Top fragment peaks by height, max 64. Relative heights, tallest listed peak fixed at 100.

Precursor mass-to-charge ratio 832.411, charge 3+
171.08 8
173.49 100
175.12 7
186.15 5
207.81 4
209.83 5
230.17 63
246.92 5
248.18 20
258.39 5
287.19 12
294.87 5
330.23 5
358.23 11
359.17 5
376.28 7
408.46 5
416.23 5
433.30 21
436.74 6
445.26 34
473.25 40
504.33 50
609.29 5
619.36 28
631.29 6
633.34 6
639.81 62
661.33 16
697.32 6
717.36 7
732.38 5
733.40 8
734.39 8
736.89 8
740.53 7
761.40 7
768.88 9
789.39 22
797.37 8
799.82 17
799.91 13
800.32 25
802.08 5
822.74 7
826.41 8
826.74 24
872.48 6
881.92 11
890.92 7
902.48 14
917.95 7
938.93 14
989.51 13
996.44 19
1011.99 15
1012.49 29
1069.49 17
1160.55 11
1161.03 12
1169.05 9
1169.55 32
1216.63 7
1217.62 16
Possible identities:
1. [TMT6plex]-GAN[Deamidated]STQLSIDNC[Carbamidomethyl]DRNDAGK[TMT6plex]: 0.99
Mods: a TMT 6/10/11-plex tag on the N-terminus, deamidation on N3, carbamidomethylation on C12 and a TMT 6/10/11-plex tag on K19 | Calculated monoisotopic mass: 2494.2124 Da | Bonds covered: 15 of 18 | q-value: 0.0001 | Residues the ladder does not order: S4-T5, N11-D13
Fragment assignments:
376.28  y1
433.30  y2
504.33  y3
619.36  y4
733.40  y5
445.26  y6^2+
639.81  y9^2+
697.32  y10^2+
797.37  y12^2+
917.95  y14^2+
1011.99  y16^2+
1069.49  y17^2+
287.19  b1
358.23  b2
473.25  b3
661.33  b5
789.39  b6
902.48  b7
989.51  b8
1217.62  b10
881.92  b14^2+
938.93  b15^2+
996.44  b16^2+
872.48  y6-17
436.74  y6-17^2+
631.29  y9-17^2+
330.23  a2
633.34  a5
761.40  a6
826.41  parent-18^3+
826.74  parent-17^3+
230.17  whole tag
1012.49  y16^2+ isotope

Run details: The specimen is from Sus scrofa domesticus. Sample conditions: strain: Large White; material: myocardial tissue. Proteins were subjected to digestion with trypsin. MS2 spectra: HCD, acquired on Orbitrap Fusion.